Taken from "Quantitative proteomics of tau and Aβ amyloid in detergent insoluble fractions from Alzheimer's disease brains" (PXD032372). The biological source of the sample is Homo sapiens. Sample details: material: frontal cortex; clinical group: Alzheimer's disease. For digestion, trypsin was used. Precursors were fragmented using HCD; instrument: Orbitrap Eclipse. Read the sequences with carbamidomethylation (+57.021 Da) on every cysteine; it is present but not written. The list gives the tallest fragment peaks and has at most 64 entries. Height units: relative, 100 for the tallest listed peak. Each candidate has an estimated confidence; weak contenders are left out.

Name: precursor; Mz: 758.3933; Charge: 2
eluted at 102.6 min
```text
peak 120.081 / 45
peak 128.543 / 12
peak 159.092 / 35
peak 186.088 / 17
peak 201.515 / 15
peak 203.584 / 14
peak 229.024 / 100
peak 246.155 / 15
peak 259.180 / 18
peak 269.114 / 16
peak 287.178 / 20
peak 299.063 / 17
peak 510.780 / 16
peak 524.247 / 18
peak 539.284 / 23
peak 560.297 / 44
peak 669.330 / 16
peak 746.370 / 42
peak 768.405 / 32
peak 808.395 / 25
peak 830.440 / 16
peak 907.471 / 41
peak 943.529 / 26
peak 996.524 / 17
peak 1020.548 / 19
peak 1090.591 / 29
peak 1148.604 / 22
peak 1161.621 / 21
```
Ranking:
1. DASHLVGQVLGAVSY | 0.99
Chemical formula: C67H106N18O22; Backbone bonds with an ion: 7 of 14; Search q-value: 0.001; Source protein: Calcium/calmodulin-dependent protein kinase type 1B (PNCK, Q6P2M8); Organism: Homo sapiens; Residues whose order the peaks leave open: D1-L5, V6-Q8, S14-Y15
Marked peaks: 269.114 y2, 510.780 b10^2, 524.247 b5, 539.284 b11^2, 808.395 b8, 907.471 b9, 1020.548 b10, 1148.604 b12